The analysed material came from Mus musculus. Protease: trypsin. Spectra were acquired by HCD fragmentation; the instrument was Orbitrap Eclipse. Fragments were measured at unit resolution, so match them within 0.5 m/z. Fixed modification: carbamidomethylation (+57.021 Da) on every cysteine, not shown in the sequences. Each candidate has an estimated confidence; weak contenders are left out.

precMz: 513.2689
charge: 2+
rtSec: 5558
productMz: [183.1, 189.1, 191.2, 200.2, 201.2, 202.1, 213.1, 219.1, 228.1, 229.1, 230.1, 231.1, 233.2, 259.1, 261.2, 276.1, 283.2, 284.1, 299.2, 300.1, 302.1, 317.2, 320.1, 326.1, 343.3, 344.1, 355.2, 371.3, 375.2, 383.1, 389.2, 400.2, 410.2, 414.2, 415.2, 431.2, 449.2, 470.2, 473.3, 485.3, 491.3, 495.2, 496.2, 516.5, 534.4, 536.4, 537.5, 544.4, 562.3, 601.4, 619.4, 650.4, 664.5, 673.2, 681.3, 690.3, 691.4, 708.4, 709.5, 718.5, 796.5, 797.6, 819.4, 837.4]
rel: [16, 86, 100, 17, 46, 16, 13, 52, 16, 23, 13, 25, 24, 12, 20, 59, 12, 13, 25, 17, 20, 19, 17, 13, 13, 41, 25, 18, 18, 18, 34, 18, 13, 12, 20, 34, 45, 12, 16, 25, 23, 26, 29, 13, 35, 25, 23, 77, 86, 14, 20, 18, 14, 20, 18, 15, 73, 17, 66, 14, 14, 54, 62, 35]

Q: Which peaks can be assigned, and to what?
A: y2 +VA (189.1) | y3 +Q (317.2) | b2 +AF (219.1) | b3 +T (320.1) | b4 +E (449.2) | b5 +L (562.3) | b6 +F (709.5) | b7 +Q (837.4) | y3-H2O (299.2) | b2-H2O (201.2) | b3-H2O (302.1) | b4-H2O (431.2) | b6-H2O (691.4) | a2 (191.2)

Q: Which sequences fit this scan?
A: AFTELFQVA 0.99